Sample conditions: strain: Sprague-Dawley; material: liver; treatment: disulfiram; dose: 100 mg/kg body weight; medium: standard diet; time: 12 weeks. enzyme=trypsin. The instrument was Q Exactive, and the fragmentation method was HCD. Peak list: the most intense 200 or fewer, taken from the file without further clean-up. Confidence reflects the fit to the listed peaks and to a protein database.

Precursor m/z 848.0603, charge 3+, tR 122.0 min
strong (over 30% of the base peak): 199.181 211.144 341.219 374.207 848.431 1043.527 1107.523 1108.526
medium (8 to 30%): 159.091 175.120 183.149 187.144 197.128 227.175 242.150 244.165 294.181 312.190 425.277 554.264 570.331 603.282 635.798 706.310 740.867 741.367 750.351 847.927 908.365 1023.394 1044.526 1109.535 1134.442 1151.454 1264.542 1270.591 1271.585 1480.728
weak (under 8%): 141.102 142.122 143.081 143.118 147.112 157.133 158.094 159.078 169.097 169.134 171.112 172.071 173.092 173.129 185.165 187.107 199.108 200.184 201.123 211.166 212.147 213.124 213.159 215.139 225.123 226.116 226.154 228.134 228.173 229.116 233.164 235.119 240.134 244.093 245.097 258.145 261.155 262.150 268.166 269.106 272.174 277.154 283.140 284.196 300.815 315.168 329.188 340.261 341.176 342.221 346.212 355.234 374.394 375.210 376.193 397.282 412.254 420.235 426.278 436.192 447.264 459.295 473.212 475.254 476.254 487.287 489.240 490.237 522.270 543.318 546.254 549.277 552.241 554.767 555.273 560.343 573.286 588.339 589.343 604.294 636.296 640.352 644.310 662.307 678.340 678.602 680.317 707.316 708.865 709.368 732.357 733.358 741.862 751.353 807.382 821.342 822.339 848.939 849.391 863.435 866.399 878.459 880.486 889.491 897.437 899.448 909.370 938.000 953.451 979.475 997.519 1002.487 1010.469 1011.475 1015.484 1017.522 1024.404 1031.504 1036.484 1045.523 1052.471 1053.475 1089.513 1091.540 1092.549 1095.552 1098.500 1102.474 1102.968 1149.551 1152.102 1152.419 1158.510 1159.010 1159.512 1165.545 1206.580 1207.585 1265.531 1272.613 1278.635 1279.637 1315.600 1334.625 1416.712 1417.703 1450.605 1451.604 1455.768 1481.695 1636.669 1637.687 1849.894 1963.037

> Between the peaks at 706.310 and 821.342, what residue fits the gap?
Spacing 115.032 -> aspartate (D), residue mass 115.027.

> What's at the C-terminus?
R, arginine.

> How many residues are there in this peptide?
The peptide is 21 residues long.

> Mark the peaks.
y1 +R 175.120, y2 +S 262.150, y3 +N 376.193, y4 +N 490.237, y6 +SE 706.310, y7 +D 821.342, y8 +S 908.365, y9 +D 1023.394, y10 +Q 1151.454, y11 +L 1264.542, y12 +W 1450.605, y13 +W 1636.669, y19^2 1158.510, b2 +IL 227.175, b3 +L 340.261, b9 1092.549, b10 +W 1278.635, y1-17 158.094, y4-17 473.212, y10-17 1134.442, b16-18^2 953.451, a2 199.181, precursor^2 1271.585, LSN internal 315.168, SNPH internal 436.192, PHMW internal 552.241, immonium W 159.091, a2 M+1 200.184, y6 M+1 707.316, y7 M+1 822.339, y8 M+1 909.370, y9 M+1 1024.404, y19^2 M+1 1159.010, y19^2 M+2 1159.512, b10 M+1 1279.637, y12 M+1 1451.604

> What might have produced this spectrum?
ILLSNPHMWWLQDSDSENNSR
Match confidence: 90%